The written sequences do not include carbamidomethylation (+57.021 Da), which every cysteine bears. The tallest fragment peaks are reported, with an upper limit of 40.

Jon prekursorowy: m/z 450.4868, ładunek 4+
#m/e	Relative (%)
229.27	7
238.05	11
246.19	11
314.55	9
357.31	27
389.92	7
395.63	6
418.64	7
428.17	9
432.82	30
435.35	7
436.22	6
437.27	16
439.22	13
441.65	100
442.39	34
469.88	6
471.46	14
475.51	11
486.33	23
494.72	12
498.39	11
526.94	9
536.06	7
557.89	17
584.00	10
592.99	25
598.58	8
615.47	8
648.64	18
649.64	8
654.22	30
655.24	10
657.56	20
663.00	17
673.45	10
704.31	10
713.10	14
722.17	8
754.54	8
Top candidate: RTVEENEHISETVKK
Confidence: very strong
Chemical formula: C75H127N23O28; Calculated monoisotopic mass: 1797.9221 Da; Matched intensity: 42%; Backbone bonds with an ion: 8 of 14; Species: Bacillus subtilis; Measured neutral mass: 1797.918 Da
Assignments: 357.31 = b3 | 395.63 = y10^3 | 432.82 = y11-18^3 | 442.39 = b11^3 | 471.46 = y8^2 | 475.51 = y4 | 486.33 = b4 | 498.39 = b8^2 | 536.06 = y9^2 | 592.99 = y10^2 | 598.58 = b10^2 | 615.47 = b5 | 657.56 = y11^2 | 663.00 = b11^2 | 673.45 = y6-18 | 722.17 = y12^2

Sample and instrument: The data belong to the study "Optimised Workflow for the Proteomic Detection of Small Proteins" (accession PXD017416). Sampled organism(s): Bacillus subtilis subsp. subtilis str. 168. Digestion was done with trypsin. Fragmentation: CID. The fragment scans are low resolution (about ±0.5 m/z).